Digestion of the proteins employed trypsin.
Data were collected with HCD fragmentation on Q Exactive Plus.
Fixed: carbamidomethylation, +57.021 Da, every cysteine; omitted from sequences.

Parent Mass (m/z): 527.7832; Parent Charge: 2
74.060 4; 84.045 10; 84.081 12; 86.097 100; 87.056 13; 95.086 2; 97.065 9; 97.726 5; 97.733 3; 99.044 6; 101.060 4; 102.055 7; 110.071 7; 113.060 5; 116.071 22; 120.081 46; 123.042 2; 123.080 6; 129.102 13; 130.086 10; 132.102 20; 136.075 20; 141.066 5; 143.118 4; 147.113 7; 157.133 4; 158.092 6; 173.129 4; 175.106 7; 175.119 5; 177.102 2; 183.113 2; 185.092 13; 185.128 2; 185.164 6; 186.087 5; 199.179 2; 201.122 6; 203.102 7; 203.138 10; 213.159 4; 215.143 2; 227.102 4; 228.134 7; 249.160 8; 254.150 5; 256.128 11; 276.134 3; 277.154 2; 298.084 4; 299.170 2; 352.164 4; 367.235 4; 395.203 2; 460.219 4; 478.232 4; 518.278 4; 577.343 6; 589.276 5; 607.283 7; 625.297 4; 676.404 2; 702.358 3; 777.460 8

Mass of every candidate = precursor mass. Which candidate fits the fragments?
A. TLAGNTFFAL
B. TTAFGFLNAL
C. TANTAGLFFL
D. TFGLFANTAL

B
b and y ion matches: 3 for A, 5 for B, 1 for C and 2 for D.

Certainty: 0.99
Ions assigned:
132.102,y1
203.138,y2
203.102,b2
478.232,b5
625.297,b6
185.128,y2-18
299.170,y3-18
185.092,b2-18
256.128,b3-18
460.219,b5-18
607.283,b6-18
74.060,a1
175.106,a2
158.092,internal NA-28
186.087,internal NA
228.134,internal LN
276.134,internal AFG
352.164,internal FGF
86.097,Imm-L/I
87.056,Imm-N
120.081,Imm-F